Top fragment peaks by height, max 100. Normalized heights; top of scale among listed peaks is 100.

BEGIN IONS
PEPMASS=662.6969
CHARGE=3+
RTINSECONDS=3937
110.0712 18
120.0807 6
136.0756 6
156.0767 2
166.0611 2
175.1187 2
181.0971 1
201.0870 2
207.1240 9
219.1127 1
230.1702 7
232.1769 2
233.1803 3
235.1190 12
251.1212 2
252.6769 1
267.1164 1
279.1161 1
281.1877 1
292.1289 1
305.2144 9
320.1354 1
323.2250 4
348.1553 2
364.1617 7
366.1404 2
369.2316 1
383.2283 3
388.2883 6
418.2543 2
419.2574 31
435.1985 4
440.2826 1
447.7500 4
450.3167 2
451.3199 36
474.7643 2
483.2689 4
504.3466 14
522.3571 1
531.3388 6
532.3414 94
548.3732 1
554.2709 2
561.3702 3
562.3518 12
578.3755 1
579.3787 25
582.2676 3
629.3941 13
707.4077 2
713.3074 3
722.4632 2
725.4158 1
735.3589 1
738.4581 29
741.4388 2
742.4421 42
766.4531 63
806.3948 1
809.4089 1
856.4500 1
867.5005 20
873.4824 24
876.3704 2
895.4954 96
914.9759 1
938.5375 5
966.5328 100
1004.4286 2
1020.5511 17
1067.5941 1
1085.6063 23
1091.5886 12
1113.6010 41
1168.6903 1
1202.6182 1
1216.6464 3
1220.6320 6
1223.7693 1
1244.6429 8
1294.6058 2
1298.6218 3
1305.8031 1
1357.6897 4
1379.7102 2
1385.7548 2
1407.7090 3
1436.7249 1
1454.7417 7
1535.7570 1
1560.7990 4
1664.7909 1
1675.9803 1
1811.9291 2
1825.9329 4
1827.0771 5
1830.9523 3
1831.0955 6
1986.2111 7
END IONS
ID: [+304.2071]-NIPHEAFMYQK[+304.2071] - near certain, 99%
PTMs: a TMTpro tag on the N-terminus and a TMTpro tag on K11; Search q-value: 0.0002; From protein: 4'-phosphopantetheine phosphatase (Pank4, Q923S8); Location: 161-171; Protein's organism: Rattus norvegicus; Order not shown by the fragments: none
Peaks accounted for: 110.0712 -> imm(H); 120.0807 -> imm(F); 136.0756 -> imm(Y); 201.0870 -> int EA; 207.1240 -> int PH-CO; 219.1127 -> int AF; 235.1190 -> int PH; 251.1212 -> int FM-CO; 279.1161 -> int FM; 292.1289 -> int YQ; 305.2144 -> cleaved tag; 348.1553 -> int EAF; 364.1617 -> int PHE; 419.2574 -> b1+; 435.1985 -> int PHEA; 451.3199 -> y1+; 474.7643 -> b6-H2O++; 504.3466 -> a2+; 532.3414 -> b2+; 561.3702 -> y2-H2O+; 562.3518 -> y2-NH3+; 579.3787 -> y2+; 582.2676 -> int PHEAF; 629.3941 -> b3+; 713.3074 -> int PHEAFM; 725.4158 -> y3-NH3+; 738.4581 -> a4+; 742.4421 -> y3+; 766.4531 -> b4+; 856.4500 -> y4-NH3+; 867.5005 -> a5+; 873.4824 -> y4+; 895.4954 -> b5+; 938.5375 -> a6+; 966.5328 -> b6+; 1020.5511 -> y5+; 1085.6063 -> a7+; 1091.5886 -> y6+; 1113.6010 -> b7+; 1202.6182 -> y7-H2O+; 1216.6464 -> a8+; 1220.6320 -> y7+; 1244.6429 -> b8+; 1357.6897 -> y8+; 1379.7102 -> a9+; 1407.7090 -> b9+; 1436.7249 -> y9-H2O+; 1454.7417 -> y9+; 1535.7570 -> b10+

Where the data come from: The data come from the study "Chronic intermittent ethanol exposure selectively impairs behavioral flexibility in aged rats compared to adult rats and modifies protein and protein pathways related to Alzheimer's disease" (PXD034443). Source species: Rattus norvegicus. Conditions of this sample: material: hippocampus; time: young adult (8 weeks old at start); tmt mix: ethanol gavage and water gavage rats; fraction: 8. Peptides were produced with trypsin as the protease. Run on Q Exactive HF.